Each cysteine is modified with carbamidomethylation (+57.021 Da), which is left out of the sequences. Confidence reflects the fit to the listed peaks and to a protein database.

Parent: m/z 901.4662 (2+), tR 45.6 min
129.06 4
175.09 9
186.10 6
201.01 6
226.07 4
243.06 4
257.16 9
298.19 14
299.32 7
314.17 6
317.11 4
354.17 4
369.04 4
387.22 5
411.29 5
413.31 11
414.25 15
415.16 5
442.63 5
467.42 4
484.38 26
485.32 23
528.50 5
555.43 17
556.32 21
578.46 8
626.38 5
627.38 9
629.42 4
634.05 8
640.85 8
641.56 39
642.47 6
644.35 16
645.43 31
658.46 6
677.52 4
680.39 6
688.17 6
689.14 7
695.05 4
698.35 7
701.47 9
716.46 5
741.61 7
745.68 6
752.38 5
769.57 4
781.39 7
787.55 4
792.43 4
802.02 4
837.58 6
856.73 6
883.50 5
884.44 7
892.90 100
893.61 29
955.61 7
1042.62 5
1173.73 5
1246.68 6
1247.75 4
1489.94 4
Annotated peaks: 892.90: precursor-H2O++, 556.32: b5, 175.09: y1, 701.47: b6-H2O, 578.46: y6, 955.61: y9, 837.58: y15++, 745.68: y13++, 1246.68: y11, 688.17: y12++, 411.29: b4-NH3, 528.50: a5, 802.02: y14++, 677.52: y7, 1247.75: y11 13C, 792.43: y8, 1489.94: y13
Assignment: QALDKYKYDVAFGGAR (confidence 99%)
Modified residues: none
Formula: C82H124N22O24
Mass error: +1.1 ppm
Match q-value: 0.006
Protein: Sulfate adenylyltransferase subunit 2 (cysD, A9W4X2)
Residues: 128-143
Species: Methylorubrum extorquens

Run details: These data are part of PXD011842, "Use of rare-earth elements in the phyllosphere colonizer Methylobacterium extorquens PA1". Source organism: Methylorubrum extorquens PA1. The study examines how rare-earth elements such as La3+ regulate methanol dehydrogenases and other proteins in the phyllosphere bacterium Methylobacterium extorquens PA1. Proteomes of bacteria recovered from Arabidopsis thaliana leaves (in planta) were compared with those of bacteria grown on plates, and La3+-regulated proteins were identified in defined media. Conditions of this sample: strain: PA1; material: bacterial cells. Peptides were generated by digestion with trypsin. Acquisition: HCD on Orbitrap Fusion. Low-resolution MS/MS; allow 0.5 m/z on fragment masses.